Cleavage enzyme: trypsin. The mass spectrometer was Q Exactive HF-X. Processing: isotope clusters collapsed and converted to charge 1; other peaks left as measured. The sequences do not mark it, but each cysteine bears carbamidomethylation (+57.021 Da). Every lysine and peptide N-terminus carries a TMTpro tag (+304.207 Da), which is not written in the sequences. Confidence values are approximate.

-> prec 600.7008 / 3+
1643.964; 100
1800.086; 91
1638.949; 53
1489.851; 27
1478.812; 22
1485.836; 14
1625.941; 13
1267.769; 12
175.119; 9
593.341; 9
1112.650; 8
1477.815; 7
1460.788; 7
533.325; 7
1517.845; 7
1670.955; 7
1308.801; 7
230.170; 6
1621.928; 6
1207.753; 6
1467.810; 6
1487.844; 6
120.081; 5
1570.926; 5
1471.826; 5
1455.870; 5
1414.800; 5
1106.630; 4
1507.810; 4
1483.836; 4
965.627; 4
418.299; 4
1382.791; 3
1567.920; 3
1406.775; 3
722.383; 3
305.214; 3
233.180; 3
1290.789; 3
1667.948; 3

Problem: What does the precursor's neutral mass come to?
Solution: 1799.081 Da, which is the difference m/z − 1.00728 multiplied by 3.

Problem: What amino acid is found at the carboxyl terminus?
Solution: Arginine, written R.

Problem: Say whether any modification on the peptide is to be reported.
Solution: No, nothing to report.

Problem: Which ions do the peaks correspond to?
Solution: 120.081 Imm-F; 175.119 y1; 305.214 tag ion; 418.299 b1; 533.325 b2; 593.341 y5; 722.383 y6; 965.627 b3; 1207.753 b5; 1267.769 y8; 1290.789 b6-H2O; 1308.801 b6; 1382.791 y9; 1455.870 b7; 1800.086 prec

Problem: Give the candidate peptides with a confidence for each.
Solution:
1. LDKLETFLGR (99%)

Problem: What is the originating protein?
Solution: Supervillin isoform X1 (SVIL, A0A9F5IXR4), residues 1382 to 1391.